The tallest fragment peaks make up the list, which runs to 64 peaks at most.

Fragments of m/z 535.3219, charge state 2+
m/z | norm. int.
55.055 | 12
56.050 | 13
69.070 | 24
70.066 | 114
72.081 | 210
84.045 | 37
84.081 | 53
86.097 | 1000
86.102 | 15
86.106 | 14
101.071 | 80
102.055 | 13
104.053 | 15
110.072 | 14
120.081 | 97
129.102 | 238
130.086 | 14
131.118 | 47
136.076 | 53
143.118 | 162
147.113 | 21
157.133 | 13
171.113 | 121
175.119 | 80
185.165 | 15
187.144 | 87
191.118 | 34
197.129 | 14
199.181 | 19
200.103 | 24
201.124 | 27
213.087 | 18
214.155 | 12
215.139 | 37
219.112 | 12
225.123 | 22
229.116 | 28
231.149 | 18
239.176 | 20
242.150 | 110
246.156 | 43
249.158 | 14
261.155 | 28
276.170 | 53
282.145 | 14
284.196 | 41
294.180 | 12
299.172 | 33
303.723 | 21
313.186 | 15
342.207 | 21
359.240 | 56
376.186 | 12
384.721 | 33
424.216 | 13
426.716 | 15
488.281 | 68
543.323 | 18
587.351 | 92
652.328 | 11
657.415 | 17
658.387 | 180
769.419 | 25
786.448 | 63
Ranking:
* GLIQAVEIAR - confident
Modified residues: none | Explained intensity: 67% | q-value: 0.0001 | Residues whose order the peaks leave open: G1-L2
Peak annotations:
  72.081 immonium V
  84.045 immonium E-H2O
  86.097 immonium L/I
  101.071 immonium Q
  102.055 immonium E
  143.118 a2
  171.113 b2
  175.119 y1
  200.103 int. QA
  201.124 int. VE-CO
  214.155 int. IQ-CO
  229.116 int. VE
  242.150 int. IQ
  246.156 y2
  284.196 b3
  294.180 y5²⁺
  299.172 int. QAV
  313.186 int. IQA
  359.240 y3
  384.721 y7-H2O²⁺
  488.281 y4
  587.351 y5
  658.387 y6
  769.419 y7-NH3
  786.448 y7

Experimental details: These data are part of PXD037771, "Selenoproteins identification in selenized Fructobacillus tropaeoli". The origin of the sample is Fructobacillus tropaeoli. The digest was prepared with trypsin. The peptide ions were fragmented by HCD; the mass spectrometer was Q Exactive HF.